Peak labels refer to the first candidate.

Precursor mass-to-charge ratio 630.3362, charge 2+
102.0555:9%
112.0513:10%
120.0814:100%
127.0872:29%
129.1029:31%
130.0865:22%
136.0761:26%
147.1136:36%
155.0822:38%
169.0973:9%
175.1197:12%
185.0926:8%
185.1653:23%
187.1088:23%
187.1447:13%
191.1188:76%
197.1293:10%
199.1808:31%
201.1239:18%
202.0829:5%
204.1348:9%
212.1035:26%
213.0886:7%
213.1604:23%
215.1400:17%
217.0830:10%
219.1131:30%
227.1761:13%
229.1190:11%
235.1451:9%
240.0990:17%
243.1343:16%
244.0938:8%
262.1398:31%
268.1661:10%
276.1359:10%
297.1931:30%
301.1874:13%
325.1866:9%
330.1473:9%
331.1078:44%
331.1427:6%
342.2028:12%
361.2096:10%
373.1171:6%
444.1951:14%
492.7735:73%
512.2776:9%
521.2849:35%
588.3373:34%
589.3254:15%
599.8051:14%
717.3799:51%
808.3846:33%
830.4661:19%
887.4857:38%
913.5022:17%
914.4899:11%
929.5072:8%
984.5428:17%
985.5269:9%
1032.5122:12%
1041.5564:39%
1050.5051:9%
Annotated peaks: y1 +K at 147.1136, y2 +N[Deamidated] at 262.1398, y3 +V at 361.2096, y6 +GGL at 588.3373, y7 +E at 717.3799, y8 +L at 830.4661, y9 +G at 887.4857, y10 +P at 984.5428, y10 2+ at 492.7735, y11 +G at 1041.5564, y11 2+ at 521.2849, b2 +AF at 219.1131, b3 +G at 276.1359, y1-H2O at 129.1029, y1-NH3 at 130.0865, y11-H2O 2+ at 512.2776, a2 at 191.1188, internal GP-CO at 127.0872, internal GP at 155.0822, internal LV-CO at 185.1653, internal GPG at 212.1035, internal LV at 213.1604, internal LE-CO at 215.1400, internal LE at 243.1343, internal EGG at 244.0938, internal PGL at 268.1661, internal GPGL at 325.1866, E immonium at 102.0555, F immonium at 120.0814
Suggested sequence: AFGPGLEGGLVN[Deamidated]K (99%)
PTMs: deamidation on N12
Error: +1.7 ppm
Intensity explained: 63%
Bond coverage: 9 of 12
Protein: Filamin-C (FLNC, Q14315)
Neutral mass: 1258.658 Da
Residues the ladder does not order: A1-F2, G8-L10

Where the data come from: The sample is from Homo sapiens. The sample: material: cells; extract: HLA class I bound peptides (immunoprecipitation); fraction: SCX fraction 1. Fragmentation: HCD.